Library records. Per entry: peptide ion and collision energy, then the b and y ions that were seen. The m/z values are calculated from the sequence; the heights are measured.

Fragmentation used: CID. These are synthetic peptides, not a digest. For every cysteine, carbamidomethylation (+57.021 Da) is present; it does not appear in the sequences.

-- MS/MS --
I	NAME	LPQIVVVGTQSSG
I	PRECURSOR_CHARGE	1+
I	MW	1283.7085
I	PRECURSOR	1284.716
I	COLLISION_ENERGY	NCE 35
[452.287, 5] b4,
[536.231, 3] y6,
[551.355, 24] b5,
[635.299, 14] y7,
[650.424, 60] b6,
[734.368, 18] y8,
[749.492, 100] b7,
[806.513, 24] b8,
[833.436, 6] y9,
[907.561, 19] b9,
[946.520, 3] y10,
[1035.620, 80] b10,
[1074.579, 5] y11,
[1122.652, 43] b11,
[1171.632, 5] y12,
[1209.684, 26] b12

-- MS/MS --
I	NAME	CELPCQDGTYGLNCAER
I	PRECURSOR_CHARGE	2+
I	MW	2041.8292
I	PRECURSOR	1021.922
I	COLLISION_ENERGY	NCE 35
[375.199, 2] y3,
[403.165, 8] b3,
[535.229, 4] y4,
[649.272, 12] y5,
[762.356, 3] y6,
[772.317, 1] y13 2+,
[788.307, 2] b6,
[819.378, 21] y7,
[820.843, 100] y14 2+,
[877.385, 30] y15 2+,
[903.333, 6] b7,
[982.441, 12] y8,
[1061.403, 3] b9,
[1083.489, 3] y9,
[1140.510, 16] y10,
[1224.466, 6] b10,
[1255.537, 8] y11,
[1383.596, 4] y12,
[1394.572, 4] b12,
[1508.615, 2] b13,
[1543.626, 2] y13,
[1640.679, 23] y14,
[1868.725, 1] b16

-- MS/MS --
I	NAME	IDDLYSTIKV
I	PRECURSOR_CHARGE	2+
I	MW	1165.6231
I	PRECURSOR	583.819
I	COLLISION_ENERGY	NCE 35
[229.118, 24] b2,
[246.181, 35] y2,
[274.176, 2] y5 2+,
[344.145, 55] b3,
[359.265, 23] y3,
[412.250, 6] y7 2+,
[457.229, 32] b4,
[460.313, 20] y4,
[469.763, 14] y8 2+,
[525.279, 92] b9 2+,
[527.277, 15] y9 2+,
[547.345, 76] y5,
[620.293, 61] b5,
[707.325, 14] b6,
[710.408, 100] y6,
[808.372, 18] b7,
[823.492, 24] y7,
[921.456, 68] b8,
[938.519, 82] y8,
[1049.551, 15] b9,
[1053.546, 21] y9

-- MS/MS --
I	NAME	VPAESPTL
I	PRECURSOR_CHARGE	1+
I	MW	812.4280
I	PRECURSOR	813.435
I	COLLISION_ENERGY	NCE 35
[233.150, 2] y2,
[268.166, 4] b3,
[330.202, 33] y3,
[397.208, 21] b4,
[417.234, 25] y4,
[484.240, 100] b5,
[546.277, 4] y5,
[581.293, 7] b6,
[617.314, 3] y6,
[682.341, 32] b7,
[714.367, 47] y7

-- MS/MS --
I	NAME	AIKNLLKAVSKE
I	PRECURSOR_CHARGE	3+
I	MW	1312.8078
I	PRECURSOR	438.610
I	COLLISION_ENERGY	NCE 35
[148.060, 17] y1,
[157.115, 22] b3 2+,
[185.128, 11] b2,
[267.150, 3] y5 2+,
[270.679, 2] b5 2+,
[276.155, 6] y2,
[313.223, 22] b3,
[327.221, 3] b6 2+,
[331.198, 22] y6 2+,
[363.187, 21] y3,
[387.740, 6] y7 2+,
[391.268, 5] b7 2+,
[426.787, 26] b8 2+,
[427.266, 31] b4,
[444.282, 2] y8 2+,
[462.256, 24] y4,
[476.321, 5] b9 2+,
[501.303, 29] y9 2+,
[519.837, 6] b10 2+,
[533.293, 71] y5,
[540.350, 20] b5,
[565.351, 100] y10 2+,
[583.885, 74] b11 2+,
[621.893, 6] y11 2+,
[653.434, 28] b6,
[661.388, 26] y6,
[774.472, 3] y7,
[781.529, 5] b7,
[852.567, 1] b8,
[887.556, 2] y8,
[951.635, 4] b9,
[1001.599, 3] y9,
[1038.667, 3] b10

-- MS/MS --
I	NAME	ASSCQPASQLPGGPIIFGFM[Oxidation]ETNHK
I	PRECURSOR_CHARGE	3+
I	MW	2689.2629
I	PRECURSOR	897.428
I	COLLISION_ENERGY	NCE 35
[499.262, 3] y4,
[534.198, 5] b5,
[563.753, 2] y9 2+,
[620.295, 2] y10 2+,
[702.288, 2] b7,
[725.363, 2] y12 2+,
[753.874, 1] y13 2+,
[775.340, 2] y6,
[782.385, 3] y14 2+,
[789.320, 2] b8,
[830.911, 37] y15 2+,
[887.453, 17] y16 2+,
[951.483, 2] y17 2+,
[979.430, 2] y8,
[994.999, 10] y18 2+,
[1030.462, 12] b10,
[1079.043, 100] y20 2+,
[1126.499, 4] y9,
[1127.515, 2] b11,
[1143.073, 4] y21 2+,
[1223.088, 3] y22 2+,
[1266.604, 1] y23 2+,
[1272.586, 1] b24 2+,
[1660.815, 1] y15